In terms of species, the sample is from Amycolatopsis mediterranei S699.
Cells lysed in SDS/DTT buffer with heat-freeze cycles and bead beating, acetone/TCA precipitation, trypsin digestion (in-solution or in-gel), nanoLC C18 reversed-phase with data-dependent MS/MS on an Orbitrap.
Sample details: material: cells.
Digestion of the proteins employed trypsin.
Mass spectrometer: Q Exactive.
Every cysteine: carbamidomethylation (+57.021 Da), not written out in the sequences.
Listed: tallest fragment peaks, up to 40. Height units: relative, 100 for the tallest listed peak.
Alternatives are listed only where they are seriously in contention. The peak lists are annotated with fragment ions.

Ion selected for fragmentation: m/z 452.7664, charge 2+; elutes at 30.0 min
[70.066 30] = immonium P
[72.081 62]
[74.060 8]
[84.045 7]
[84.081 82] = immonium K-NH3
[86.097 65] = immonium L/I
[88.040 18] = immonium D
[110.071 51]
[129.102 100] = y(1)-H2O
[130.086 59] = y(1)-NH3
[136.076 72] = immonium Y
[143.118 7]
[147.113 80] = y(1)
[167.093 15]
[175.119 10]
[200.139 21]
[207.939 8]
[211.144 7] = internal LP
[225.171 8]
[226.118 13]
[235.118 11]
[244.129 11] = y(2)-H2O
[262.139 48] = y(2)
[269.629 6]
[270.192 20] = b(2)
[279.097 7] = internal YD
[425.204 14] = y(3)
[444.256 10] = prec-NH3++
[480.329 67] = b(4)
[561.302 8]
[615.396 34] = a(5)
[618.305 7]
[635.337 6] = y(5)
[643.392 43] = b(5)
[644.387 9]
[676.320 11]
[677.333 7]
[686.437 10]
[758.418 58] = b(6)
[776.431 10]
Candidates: {"RLPLYDK": "high"}
Modifications: none; Molecular formula: C42H69N11O11; Theoretical neutral mass: 903.5178 Da; Precursor mass error: +0.5 ppm; Intensity explained: 74%; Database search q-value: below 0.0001; From protein: NADH-quinone oxidoreductase subunit D (nuoD, A0A9R0U5Z0); Organism: Amycolatopsis mediterranei; Measured neutral mass: 903.518 Da; Order not fixed by the main ion series: R1-L2, P3-L4